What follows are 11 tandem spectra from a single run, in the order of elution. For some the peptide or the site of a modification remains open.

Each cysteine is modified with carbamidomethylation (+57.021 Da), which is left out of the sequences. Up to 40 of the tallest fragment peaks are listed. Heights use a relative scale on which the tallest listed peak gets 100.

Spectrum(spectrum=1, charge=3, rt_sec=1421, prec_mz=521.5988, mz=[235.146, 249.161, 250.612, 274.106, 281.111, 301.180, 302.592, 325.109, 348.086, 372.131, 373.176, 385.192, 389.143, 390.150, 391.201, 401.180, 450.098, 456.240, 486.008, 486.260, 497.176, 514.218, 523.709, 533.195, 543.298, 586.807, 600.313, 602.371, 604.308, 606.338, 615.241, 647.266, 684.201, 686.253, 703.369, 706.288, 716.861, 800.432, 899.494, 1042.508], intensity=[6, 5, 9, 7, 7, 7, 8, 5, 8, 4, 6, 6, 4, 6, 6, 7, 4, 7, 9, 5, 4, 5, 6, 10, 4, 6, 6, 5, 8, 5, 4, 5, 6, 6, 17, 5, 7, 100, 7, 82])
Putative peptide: LYNGSEVPVDEKGR 0.90
Monoisotopic mass: 1561.7736 Da
Error: +0.6 ppm
Intensity explained: 39%
Cleavages seen: 5 of 13
Protein match: Enoyl-[acyl-carrier-protein] reductase [NADH] (fabV, A5FE91)
Position in protein: 315-328
Fragment annotation: 249.161 a2 | 274.106 internal GSE | 373.176 internal DEK | 391.201 b3 | 586.807 y11^2+ | 604.308 y5 | 647.266 b6-NH3 | 703.369 y6 | 800.432 y7 | 899.494 y8

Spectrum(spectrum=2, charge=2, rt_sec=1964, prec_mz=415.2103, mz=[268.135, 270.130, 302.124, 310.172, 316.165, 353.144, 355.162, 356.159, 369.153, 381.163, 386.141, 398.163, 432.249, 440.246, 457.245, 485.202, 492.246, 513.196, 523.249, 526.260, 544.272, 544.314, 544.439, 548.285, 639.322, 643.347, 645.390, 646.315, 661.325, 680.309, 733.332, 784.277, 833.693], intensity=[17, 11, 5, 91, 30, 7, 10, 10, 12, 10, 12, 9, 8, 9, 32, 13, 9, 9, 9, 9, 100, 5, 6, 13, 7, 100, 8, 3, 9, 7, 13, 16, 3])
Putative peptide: DAVSFYK 0.95
Monoisotopic mass: 828.4018 Da
Error: +5.2 ppm
Intensity explained: 56%
Cleavages seen: 4 of 6
Protein match: Small ribosomal subunit protein uS13 (rpsM, A5FN18)
Position in protein: 58-64
Fragment annotation: 310.172 y2 | 355.162 b4-H2O | 457.245 y3 | 526.260 y4-H2O | 544.272 y4 | 643.347 y5

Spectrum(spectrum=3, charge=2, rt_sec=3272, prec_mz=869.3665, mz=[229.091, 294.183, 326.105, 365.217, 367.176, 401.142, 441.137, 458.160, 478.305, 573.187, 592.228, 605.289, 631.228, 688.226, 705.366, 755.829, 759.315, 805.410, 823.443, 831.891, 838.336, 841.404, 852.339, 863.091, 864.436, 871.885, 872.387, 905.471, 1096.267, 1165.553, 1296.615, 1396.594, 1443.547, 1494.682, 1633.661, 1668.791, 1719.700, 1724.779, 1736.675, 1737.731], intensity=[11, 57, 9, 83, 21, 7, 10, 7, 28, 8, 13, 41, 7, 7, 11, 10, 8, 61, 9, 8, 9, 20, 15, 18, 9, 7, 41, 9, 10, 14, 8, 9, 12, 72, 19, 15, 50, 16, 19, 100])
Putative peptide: NNNDDNDDDDIIAFK 0.90
Monoisotopic mass: 1736.7126 Da
Error: +3.4 ppm
Intensity explained: 25%
Cleavages seen: 6 of 14
Protein match: Signal transducer regulating beta-lactamase production, contains metallopeptidase domain (SAMN05444388_104375, A0A1M5N0E9)
Position in protein: 538-552
Fragment annotation: 229.091 b2 | 294.183 y2 | 326.105 b3-NH3 | 365.217 y3 | 441.137 b4-NH3 | 458.160 b4 | 478.305 y4 | 573.187 b5 | 1165.553 y10

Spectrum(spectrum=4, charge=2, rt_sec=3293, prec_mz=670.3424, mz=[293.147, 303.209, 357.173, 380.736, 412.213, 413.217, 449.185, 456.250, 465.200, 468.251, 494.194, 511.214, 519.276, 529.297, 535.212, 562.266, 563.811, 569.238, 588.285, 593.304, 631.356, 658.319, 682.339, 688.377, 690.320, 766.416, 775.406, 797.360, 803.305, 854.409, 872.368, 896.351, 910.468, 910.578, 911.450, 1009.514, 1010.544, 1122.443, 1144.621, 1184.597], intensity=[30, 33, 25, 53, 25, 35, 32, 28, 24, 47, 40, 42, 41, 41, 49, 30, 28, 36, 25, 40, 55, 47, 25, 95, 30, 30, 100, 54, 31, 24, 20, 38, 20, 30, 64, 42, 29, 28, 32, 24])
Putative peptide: GVSSVLDYSVEGK 0.90
Monoisotopic mass: 1338.6667 Da
Error: +2.6 ppm
Intensity explained: 12%
Cleavages seen: 4 of 12
Fragment annotation: 412.213 b5-H2O | 519.276 y5 | 682.339 y6 | 797.360 y7 | 1009.514 y9

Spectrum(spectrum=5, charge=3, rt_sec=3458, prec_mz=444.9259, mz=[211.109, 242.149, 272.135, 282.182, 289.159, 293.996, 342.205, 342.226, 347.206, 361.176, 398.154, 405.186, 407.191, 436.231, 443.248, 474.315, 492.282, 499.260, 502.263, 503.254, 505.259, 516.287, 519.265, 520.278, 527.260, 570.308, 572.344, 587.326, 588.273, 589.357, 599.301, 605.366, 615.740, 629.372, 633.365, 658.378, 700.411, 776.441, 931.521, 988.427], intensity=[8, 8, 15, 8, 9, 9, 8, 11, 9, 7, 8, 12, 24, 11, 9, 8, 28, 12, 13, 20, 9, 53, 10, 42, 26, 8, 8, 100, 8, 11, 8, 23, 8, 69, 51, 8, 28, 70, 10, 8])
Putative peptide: KYDLIIANINR 0.99
Monoisotopic mass: 1331.7561 Da
Error: -0.2 ppm
Intensity explained: 55%
Cleavages seen: 7 of 10
Protein match: Ribosomal protein L11 methyltransferase (prmA, A0A1J7CJM5)
Position in protein: 207-217
Fragment annotation: 272.135 y2-NH3 | 289.159 y2 | 407.191 b3 | 492.282 a4 | 499.260 y4-NH3 | 502.263 b4-H2O | 503.254 b4-NH3 | 516.287 y4 | 520.278 b4 | 570.308 y5-NH3 | 587.326 y5 | 605.366 a5 | 633.365 b5 | 700.411 y6 | 931.521 b8

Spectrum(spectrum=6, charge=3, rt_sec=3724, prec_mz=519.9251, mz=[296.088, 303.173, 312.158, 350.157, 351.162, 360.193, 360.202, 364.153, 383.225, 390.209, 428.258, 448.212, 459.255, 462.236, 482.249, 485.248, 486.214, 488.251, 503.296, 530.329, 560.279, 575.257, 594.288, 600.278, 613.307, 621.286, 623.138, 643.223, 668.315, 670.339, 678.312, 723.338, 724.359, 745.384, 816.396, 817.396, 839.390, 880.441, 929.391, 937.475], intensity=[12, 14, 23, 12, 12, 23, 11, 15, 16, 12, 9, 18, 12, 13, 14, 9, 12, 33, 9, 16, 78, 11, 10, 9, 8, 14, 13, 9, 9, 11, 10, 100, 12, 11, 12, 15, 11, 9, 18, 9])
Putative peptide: SSLAFDTIYAEGQR 0.45; alternatively SSLAFDTLYAEGQR 0.45
Fragment annotation for the leading candidate: 303.173 y2 | 360.202 y3 | 488.251 b5-H2O | 560.279 y5 | 600.278 y10^2+ | 621.286 b6 | 723.338 y6 | 817.396 b8-H2O | 937.475 y8

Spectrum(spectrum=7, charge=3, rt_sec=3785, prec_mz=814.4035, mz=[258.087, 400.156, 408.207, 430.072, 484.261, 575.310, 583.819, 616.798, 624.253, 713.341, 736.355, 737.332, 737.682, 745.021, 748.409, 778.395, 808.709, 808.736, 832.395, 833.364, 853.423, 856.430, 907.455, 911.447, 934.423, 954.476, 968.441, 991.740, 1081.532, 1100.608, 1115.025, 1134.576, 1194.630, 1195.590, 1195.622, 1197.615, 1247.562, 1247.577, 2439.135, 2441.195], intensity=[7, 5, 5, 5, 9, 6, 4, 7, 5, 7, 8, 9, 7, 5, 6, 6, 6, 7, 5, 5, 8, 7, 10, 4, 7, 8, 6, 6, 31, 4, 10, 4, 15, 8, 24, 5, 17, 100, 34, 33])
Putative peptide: YNYNKLDIGIPEDGIAEQSSSK 0.60; alternatively another sequence or form 0.40
Fragment annotation: 408.207 y4 | 736.355 y7 | 778.395 b6-H2O | 808.736 p-NH3^3+ | 832.395 y8-NH3 | 853.423 b15^2+ | 1081.532 b9 | 1194.630 b10 | 1247.577 y12 | 2441.195 p

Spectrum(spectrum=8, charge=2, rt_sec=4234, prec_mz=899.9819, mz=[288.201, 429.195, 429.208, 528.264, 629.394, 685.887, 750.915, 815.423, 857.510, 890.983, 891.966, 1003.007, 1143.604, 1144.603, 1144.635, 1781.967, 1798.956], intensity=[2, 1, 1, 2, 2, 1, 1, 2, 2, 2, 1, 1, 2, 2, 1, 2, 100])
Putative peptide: GIEEVKGNDIDILDLR 0.90
Monoisotopic mass: 1797.9472 Da
Error: +1.1 ppm
Intensity explained: 91%
Cleavages seen: 6 of 15
Protein match: Ribosomal silencing factor RsfS (rsfS, A0A1J7BSF7)
Position in protein: 18-33
Fragment annotation: 288.201 y2 | 429.195 b4 | 528.264 b5 | 629.394 y5 | 685.887 y12^2+ | 857.510 y7 | 890.983 p-H2O^2+ | 1143.604 y10 | 1798.956 p

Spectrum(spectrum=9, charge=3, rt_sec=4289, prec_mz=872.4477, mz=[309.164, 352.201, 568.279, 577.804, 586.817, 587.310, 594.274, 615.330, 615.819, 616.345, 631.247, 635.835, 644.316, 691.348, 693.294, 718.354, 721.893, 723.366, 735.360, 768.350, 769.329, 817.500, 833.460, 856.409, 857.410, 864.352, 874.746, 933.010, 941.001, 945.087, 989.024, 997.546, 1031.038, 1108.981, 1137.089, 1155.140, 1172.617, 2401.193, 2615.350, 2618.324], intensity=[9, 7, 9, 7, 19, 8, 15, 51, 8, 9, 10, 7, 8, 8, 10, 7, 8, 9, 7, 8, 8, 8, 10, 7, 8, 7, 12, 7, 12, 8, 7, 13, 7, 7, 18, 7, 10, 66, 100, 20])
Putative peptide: TLEDYISQSHLVGPNGSLTQQISK 0.90
Monoisotopic mass: 2614.3239 Da
Error: -1.0 ppm
Intensity explained: 56%
Cleavages seen: 8 of 23
Protein match: Replication-associated recombination protein A (SAMN05444388_103400, A0A1M5LAJ1)
Position in protein: 13-36
Fragment annotation: 577.804 y11-H2O^2+ | 586.817 y11^2+ | 615.330 y12^2+ | 644.316 b11^2+ | 735.360 b6 | 833.460 y16^2+ | 856.409 b16^2+ | 941.001 y18^2+ | 989.024 y19-NH3^2+ | 997.546 y19^2+ | 1172.617 y11 | 2401.193 y22 | 2615.350 p

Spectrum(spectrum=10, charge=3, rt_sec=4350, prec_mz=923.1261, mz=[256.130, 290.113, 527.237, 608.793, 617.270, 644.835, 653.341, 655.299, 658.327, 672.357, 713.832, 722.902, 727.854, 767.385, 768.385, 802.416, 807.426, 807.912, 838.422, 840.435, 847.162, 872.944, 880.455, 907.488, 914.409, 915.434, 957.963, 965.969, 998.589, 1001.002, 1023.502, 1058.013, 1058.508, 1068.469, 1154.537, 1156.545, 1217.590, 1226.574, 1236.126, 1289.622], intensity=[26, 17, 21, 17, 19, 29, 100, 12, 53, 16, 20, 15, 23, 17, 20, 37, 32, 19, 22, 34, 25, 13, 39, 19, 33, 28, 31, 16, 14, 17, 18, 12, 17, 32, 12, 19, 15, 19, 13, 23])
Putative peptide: SYHLVAPNYGNVAGVAMGQANPYFAR 0.90
Monoisotopic mass: 2766.3337 Da
Error: +8.2 ppm
Intensity explained: 28%
Cleavages seen: 7 of 25
Protein match: Hypothetical lipoprotein (Fjoh_0820, A5FLS2)
Position in protein: 146-171
Fragment annotation: 608.793 b11^2+ | 653.341 y5 | 658.327 b12^2+ | 767.385 y6 | 838.422 y7 | 1023.502 y9 | 1058.013 b21^2+ | 1058.508 b21^2+ isotope | 1154.537 y10

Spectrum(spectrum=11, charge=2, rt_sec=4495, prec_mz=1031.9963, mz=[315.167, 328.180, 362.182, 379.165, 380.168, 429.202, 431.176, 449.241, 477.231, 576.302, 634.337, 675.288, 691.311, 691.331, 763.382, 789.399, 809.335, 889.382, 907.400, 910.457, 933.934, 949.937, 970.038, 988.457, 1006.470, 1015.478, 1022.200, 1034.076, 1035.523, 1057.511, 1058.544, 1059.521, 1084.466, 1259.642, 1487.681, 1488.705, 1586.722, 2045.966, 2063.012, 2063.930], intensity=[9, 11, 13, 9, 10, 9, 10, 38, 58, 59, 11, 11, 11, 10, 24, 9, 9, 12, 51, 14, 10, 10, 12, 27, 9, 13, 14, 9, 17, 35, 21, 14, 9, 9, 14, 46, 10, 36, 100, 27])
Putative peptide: VVDYVDDTVFFESGETIK 0.90
Monoisotopic mass: 2061.9783 Da
Error: -0.1 ppm
Intensity explained: 45%
Cleavages seen: 8 of 17
Protein match: NADH:ubiquinone reductase (non-electrogenic) (SAMN05444388_110134, A0A1M5STV2)
Position in protein: 232-249
Fragment annotation: 431.176 internal VDDT | 449.241 a4 | 477.231 b4 | 576.302 b5 | 634.337 y6 | 691.331 b6 | 763.382 y7 | 889.382 b8-H2O | 907.400 b8 | 910.457 y8 | 988.457 b9-H2O | 1006.470 b9 | 1057.511 y9 | 1487.681 y13

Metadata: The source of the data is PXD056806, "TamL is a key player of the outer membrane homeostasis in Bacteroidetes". Material from Flavobacterium johnsoniae was analysed. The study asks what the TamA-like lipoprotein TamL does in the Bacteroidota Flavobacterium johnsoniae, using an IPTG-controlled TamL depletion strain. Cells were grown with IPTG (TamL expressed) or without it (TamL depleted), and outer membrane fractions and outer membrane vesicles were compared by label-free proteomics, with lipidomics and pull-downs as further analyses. Recorded for this sample: medium: CYE medium. Protein cleavage by trypsin. Which instrument? timsTOF Pro.